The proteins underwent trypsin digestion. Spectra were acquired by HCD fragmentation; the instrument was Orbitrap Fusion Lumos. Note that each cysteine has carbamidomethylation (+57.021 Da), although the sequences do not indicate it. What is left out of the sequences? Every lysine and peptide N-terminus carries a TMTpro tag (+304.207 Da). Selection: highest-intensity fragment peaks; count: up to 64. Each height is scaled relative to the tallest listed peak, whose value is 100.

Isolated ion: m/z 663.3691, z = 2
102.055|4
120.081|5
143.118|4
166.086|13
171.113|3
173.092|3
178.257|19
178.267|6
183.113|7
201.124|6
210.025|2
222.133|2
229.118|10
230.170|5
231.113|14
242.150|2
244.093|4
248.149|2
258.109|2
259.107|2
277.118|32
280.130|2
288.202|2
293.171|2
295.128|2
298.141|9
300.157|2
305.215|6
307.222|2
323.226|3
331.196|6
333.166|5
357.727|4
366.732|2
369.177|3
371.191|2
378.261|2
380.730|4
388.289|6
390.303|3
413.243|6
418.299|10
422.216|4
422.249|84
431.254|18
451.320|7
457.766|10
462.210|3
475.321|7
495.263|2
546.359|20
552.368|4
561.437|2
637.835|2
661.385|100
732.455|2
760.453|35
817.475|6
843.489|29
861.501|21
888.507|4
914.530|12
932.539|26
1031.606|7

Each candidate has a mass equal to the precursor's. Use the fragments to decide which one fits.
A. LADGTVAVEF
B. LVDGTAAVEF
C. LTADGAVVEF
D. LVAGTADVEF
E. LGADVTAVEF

Best fit: E

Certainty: confident, 99%
Peak assignments:
mz,ion
166.09,y1
295.13,y2
418.30,b1
475.32,b2
546.36,b3
661.39,b4
760.45,b5
861.50,b6
932.54,b7
1031.61,b8
277.12,y2-H2O
843.49,b6-H2O
914.53,b7-H2O
390.30,a1
732.46,a5
143.12,int. AV-CO
171.11,int. AV
173.09,int. TA
183.11,int. VT-H2O
201.12,int. VT
229.12,int. VE
244.09,int. GAD
300.16,int. AVE
102.06,imm. E
120.08,imm. F
305.22,cleaved tag